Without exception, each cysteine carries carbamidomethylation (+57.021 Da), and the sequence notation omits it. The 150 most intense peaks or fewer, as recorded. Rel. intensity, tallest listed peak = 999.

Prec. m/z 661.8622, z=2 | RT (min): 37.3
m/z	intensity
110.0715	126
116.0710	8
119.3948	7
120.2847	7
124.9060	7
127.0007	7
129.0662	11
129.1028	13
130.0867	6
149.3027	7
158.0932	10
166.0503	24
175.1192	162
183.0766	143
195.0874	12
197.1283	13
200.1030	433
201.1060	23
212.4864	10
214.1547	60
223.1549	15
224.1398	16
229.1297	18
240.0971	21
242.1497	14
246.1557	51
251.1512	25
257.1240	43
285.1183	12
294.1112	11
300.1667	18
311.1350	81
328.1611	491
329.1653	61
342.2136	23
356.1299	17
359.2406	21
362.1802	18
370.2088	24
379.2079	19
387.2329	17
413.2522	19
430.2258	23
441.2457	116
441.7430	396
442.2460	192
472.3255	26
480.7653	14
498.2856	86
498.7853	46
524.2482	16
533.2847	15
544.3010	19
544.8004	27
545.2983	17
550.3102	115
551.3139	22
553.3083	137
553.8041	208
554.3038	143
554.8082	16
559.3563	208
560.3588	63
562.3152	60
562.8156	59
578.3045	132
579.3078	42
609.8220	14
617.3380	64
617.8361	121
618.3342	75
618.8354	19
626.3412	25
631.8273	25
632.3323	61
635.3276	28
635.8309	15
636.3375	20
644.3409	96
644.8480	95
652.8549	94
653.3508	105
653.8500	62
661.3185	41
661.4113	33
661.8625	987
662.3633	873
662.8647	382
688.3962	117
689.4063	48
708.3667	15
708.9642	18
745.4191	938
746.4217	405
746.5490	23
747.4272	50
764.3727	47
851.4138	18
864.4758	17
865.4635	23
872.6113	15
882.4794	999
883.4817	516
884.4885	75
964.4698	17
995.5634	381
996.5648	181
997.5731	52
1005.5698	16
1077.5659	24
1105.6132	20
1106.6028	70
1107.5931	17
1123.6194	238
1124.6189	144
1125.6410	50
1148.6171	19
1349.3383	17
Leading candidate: AQQLHGESLLAR
Chance of being right: 99%
Calculated monoisotopic mass: 1321.7102 Da
Precursor error: -0.3 ppm
Protein: THAP domain-containing protein 8 (THAP8, Q8NA92)
Residues: 205-216
Organism: Homo sapiens
Neutral mass: 1321.710 Da
Ions assigned:
110.0715 → H immonium
158.0932 → y1-NH3
175.1192 → y1
183.0766 → b2-NH3
195.0874 → HG internal
200.1030 → b2
201.1060 → b2+i
214.1547 → QL-CO internal
223.1549 → LH-CO internal
229.1297 → y2-NH3
242.1497 → QL internal
246.1557 → y2
251.1512 → LH internal
257.1240 → QQ internal
300.1667 → a3
311.1350 → b3-NH3
328.1611 → b3
329.1653 → b3+i
342.2136 → y3-NH3
359.2406 → y3
370.2088 → QQL internal
379.2079 → QLH internal
413.2522 → a4
441.2457 → b4
441.7430 → y8²⁺
442.2460 → y8²⁺+i
472.3255 → y4
498.2856 → y9²⁺
498.7853 → y9²⁺+i
550.3102 → a5
551.3139 → a5+i
553.3083 → y10-H2O²⁺
553.8041 → y10-NH3²⁺
554.3038 → y10-NH3²⁺+i
554.8082 → y10-NH3²⁺+2i
559.3563 → y5
560.3588 → y5+i
562.3152 → y10²⁺
562.8156 → y10²⁺+i
578.3045 → b5
579.3078 → b5+i
617.3380 → y11-H2O²⁺
617.8361 → y11-NH3²⁺
618.3342 → y11-NH3²⁺+i
618.8354 → y11-NH3²⁺+2i
626.3412 → y11²⁺
635.3276 → b6
652.8549 → precursor-H2O²⁺
653.3508 → precursor-NH3²⁺
653.8500 → precursor-NH3²⁺+i
661.8625 → precursor²⁺
662.3633 → precursor²⁺+i
662.8647 → precursor²⁺+2i
688.3962 → y6
745.4191 → y7
746.4217 → y7+i
747.4272 → y7+2i
764.3727 → b7
864.4758 → y8-H2O
882.4794 → y8
883.4817 → y8+i
884.4885 → y8+2i
995.5634 → y9
996.5648 → y9+i
997.5731 → y9+2i
1077.5659 → b10
1105.6132 → y10-H2O
1106.6028 → y10-NH3
1123.6194 → y10
1124.6189 → y10+i
1148.6171 → b11

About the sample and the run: This one is from Homo sapiens. Ions fragmented via HCD.